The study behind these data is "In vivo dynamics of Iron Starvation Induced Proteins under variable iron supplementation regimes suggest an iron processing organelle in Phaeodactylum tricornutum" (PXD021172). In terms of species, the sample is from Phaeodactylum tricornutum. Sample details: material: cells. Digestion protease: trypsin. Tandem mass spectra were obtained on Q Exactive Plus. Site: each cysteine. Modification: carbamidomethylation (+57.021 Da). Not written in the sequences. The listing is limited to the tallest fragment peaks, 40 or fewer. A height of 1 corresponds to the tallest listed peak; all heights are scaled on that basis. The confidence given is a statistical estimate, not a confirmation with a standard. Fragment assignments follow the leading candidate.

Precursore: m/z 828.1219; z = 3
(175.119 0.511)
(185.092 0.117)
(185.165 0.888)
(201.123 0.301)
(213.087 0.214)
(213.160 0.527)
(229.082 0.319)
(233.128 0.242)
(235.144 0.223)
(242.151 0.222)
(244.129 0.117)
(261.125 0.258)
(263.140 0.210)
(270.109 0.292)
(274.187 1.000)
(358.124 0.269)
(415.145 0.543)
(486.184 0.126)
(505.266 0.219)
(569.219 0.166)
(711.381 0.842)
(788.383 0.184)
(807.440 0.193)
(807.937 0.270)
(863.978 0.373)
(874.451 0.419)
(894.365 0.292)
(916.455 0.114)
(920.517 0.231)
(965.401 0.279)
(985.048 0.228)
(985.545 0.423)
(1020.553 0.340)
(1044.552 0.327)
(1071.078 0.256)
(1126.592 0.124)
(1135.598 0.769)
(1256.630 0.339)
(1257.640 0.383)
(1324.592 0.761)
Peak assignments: {"175.119": "y1 +R", "274.187": "y2 +V", "788.383": "y7", "916.455": "y8 +Q", "1257.640": "y11 +DLL", "807.440": "y14++ +SLR", "863.978": "y15++ +L", "920.517": "y16++ +L", "985.048": "y17++ +E", "1020.553": "y18++ +A", "1071.078": "y19++ +T", "1135.598": "y20++ +E", "213.160": "b2 +LV", "1126.592": "y20-H2O++", "185.165": "a2", "201.123": "int LS", "242.151": "int LQ", "807.937": "y14++ M+1", "985.545": "y17++ M+1"}
Leading candidate: LVETAELLSLRDLLQAAEQDVR
Confidence in the match: very strong, 99%
Lower-ranked matches: none close
Mods: none
Theoretical neutral mass: 2481.3439 Da
Mass error: +0.0 ppm
Bond coverage: 12 of 21
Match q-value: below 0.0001
Observed mass: 2481.344 Da
Order not shown by the fragments: L1-V2, S9-R11, D12-L14, A16-D20